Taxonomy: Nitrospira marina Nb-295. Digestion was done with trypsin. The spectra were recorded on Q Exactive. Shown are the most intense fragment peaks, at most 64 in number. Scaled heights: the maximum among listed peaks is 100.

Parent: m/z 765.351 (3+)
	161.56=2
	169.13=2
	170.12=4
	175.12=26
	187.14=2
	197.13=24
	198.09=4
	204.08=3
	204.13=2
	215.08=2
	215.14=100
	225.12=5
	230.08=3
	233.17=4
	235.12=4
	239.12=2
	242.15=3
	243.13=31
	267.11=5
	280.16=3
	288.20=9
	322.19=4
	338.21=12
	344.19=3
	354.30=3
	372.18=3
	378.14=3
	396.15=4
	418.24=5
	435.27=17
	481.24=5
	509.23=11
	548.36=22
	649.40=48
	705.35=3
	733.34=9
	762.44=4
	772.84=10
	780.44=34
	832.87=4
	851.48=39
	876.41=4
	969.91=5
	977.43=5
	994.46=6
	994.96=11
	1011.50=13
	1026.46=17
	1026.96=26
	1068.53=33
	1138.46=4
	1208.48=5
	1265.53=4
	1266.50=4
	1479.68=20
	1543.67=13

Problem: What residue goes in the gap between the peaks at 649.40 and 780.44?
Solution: The two peaks differ by 131.04; this matches methionine (M), residue mass 131.04.

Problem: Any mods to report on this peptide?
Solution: Yes, it carries oxidation on M8, carbamidomethylation on C9 and carbamidomethylation on C12.

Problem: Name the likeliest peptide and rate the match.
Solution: {"EILEEHPM(ox)C(cam)AGC(cam)AMTLFIR": 0.98}

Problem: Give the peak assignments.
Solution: 175.12 (y1) | 215.14 (a2) | 225.12 (b2-H2O) | 235.12 (internal-HP) | 243.13 (b2) | 267.11 (internal-EH) | 288.20 (y2) | 338.21 (b3-H2O) | 378.14 (internal-EEH-H2O) | 396.15 (internal-EEH) | 418.24 (y3-NH3) | 435.27 (y3) | 509.23 (internal-LEEH) | 548.36 (y4) | 649.40 (y5) | 733.34 (b6-H2O) | 780.44 (y6) | 851.48 (y7) | 969.91 (y16²⁺) | 977.43 (b8-H2O) | 994.46 (y17-CH4SO²⁺) | 994.96 (y17-CH4SO²⁺+i) | 1011.50 (y8) | 1026.46 (y17²⁺) | 1068.53 (y9) | 1265.53 (b11-H2O) | 1479.68 (y13-CH4SO) | 1543.67 (y13)

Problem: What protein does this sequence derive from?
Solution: 2-oxoacid:ferredoxin oxidoreductase beta subunit (forB2, B3U4P6, Nitrospira defluvii), residues 43 to 61 (not unique: other genes encoding it, 2).

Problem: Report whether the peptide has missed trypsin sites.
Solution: Missed cleavages: none.

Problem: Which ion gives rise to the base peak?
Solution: What appears at m/z 215.14 is a2, namely the first 2 residues (EI), charge 1+, minus CO.

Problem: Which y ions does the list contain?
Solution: y1, y2, y3, y4, y5, y6, y7, y8, y9, y13, y16 and y17.